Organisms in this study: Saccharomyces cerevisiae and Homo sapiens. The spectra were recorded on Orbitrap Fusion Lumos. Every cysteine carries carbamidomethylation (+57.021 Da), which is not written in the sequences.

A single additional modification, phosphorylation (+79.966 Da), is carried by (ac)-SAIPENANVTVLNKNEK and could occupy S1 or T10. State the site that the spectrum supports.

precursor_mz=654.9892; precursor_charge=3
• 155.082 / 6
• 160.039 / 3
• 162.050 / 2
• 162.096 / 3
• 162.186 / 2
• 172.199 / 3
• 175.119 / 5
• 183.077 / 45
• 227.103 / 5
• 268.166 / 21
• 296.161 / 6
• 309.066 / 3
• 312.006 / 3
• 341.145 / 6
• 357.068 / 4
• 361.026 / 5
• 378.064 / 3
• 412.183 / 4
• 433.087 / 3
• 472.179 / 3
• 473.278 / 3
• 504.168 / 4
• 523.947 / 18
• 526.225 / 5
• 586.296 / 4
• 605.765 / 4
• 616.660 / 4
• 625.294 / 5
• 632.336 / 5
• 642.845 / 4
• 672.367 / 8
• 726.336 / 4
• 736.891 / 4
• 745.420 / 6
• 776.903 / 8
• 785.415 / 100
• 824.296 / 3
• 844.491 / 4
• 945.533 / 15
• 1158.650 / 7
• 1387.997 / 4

S1 is the site: (ac)-S(ph)AIPENANVTVLNKNEK. The observation of y12++ at 672.367, y14++ at 785.415 and y8 at 945.533 is consistent with S1 and inconsistent with T10.

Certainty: 0.99
Marked peaks: 183.077 (b2-H3PO4), 227.103 (PE internal), 296.161 (b3-H3PO4), 341.145 (PEN internal), 412.183 (PENA internal), 473.278 (y8++), 523.947 (y14+++), 526.225 (PENAN internal), 625.294 (PENANV internal), 632.336 (y5), 672.367 (y12++), 736.891 (y13++), 745.420 (y6), 776.903 (y14-NH3++), 785.415 (y14++), 844.491 (y7), 945.533 (y8), 1158.650 (y10)